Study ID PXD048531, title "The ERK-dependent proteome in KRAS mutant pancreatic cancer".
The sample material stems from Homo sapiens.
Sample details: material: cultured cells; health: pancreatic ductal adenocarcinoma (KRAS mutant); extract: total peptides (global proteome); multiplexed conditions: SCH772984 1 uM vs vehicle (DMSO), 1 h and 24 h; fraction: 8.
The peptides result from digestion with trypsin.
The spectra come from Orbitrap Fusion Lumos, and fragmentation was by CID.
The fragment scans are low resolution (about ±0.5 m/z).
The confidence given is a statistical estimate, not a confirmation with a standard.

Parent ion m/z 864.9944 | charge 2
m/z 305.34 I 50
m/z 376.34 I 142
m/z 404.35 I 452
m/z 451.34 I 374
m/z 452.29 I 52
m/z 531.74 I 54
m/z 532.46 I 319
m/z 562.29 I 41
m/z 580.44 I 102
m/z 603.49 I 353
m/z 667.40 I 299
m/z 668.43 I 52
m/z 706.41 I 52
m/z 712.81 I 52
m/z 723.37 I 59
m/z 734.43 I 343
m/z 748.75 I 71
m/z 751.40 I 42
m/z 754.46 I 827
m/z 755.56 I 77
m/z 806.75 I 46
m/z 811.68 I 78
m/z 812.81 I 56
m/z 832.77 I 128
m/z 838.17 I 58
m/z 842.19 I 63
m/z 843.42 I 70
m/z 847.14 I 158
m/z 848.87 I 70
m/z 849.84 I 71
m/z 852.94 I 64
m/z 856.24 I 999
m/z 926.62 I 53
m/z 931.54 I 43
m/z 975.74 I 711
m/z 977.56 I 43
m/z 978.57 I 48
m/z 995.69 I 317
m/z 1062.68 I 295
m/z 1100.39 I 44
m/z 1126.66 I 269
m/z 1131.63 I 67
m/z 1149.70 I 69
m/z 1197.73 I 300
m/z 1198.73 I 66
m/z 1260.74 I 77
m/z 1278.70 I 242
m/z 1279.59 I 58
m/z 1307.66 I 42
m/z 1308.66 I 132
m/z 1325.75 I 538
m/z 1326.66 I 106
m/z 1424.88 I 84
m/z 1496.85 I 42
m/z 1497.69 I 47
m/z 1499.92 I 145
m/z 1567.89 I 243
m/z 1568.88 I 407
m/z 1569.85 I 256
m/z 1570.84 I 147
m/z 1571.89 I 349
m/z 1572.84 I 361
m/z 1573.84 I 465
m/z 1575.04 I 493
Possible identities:
1) [+304.2071]-VQAMQISSEK[+304.2071]	99%
PTMs: a TMTpro tag on the N-terminus and a TMTpro tag on K10; Molecular formula: C62[13C]14H131N15[15N]4O23S; Calculated mass: 1727.9737 Da; Matched intensity: 64%; Order taken from the database: Q5-I6
Identified fragments:
376.34 → a1
404.35 → b1
451.34 → y1
452.29 → y1 isotope
532.46 → b2
580.44 → y2
603.49 → b3
667.40 → y3
668.43 → y3 isotope
706.41 → a4
734.43 → b4
754.46 → y4
755.56 → y4 isotope
856.24 → prec-H2O++
975.74 → b6
977.56 → y6-H2O
978.57 → y6-NH3
995.69 → y6
1062.68 → b7
1126.66 → y7
1131.63 → b8-H2O
1149.70 → b8
1197.73 → y8
1198.73 → y8 isotope
1260.74 → b9-H2O
1278.70 → b9
1279.59 → b9 isotope
1307.66 → y9-H2O
1308.66 → y9-NH3
1325.75 → y9
1326.66 → y9 isotope